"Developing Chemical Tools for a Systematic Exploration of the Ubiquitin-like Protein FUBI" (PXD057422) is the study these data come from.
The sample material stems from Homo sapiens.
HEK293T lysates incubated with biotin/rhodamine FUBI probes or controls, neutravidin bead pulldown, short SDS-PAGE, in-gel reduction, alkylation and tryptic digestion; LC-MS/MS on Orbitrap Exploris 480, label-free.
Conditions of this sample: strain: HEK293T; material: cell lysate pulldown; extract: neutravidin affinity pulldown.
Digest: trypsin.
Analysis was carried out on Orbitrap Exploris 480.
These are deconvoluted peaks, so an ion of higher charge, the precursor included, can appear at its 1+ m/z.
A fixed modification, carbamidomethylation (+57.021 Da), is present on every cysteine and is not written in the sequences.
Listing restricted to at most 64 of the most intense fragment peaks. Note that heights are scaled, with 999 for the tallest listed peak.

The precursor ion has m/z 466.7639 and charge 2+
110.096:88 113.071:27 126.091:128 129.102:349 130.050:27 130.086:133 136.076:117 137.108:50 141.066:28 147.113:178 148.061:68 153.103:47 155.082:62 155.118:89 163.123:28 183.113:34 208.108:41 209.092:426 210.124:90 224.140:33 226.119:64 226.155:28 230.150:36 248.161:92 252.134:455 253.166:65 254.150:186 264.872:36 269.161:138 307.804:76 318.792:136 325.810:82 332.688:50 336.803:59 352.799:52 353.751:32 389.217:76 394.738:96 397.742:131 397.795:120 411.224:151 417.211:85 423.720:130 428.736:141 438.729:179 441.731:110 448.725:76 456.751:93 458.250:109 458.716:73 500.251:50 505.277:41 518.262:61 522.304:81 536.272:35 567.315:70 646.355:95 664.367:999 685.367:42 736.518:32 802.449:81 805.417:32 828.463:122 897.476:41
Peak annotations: 147.113 is y1 +K, 248.161 is y2 +T, 411.224 is y3 +Y, 567.315 is y5 +GV, 664.367 is y6 +P, 332.688 is y6²⁺, 141.066 is b1 +(+26)-N, 269.161 is b2 +K, 522.304 is b5 +PGV, 685.367 is b6 +Y, 129.102 is y1-H2O, 130.086 is y1-NH3, 230.150 is y2-H2O, 646.355 is y6-H2O, 252.134 is b2-NH3, 505.277 is b5-NH3, 113.071 is a1, 458.250 is parent-NH3²⁺, 155.082 is int. PG, 226.155 is int. KP, 254.150 is int. PGV, 417.211 is int. PGVY, 518.262 is int. PGVYT, 136.076 is immonium Y
Proposed sequence: (+26)-NKPGVYTK (highly likely)
Calculated monoisotopic mass: 931.5127 Da
Matched intensity: 52%
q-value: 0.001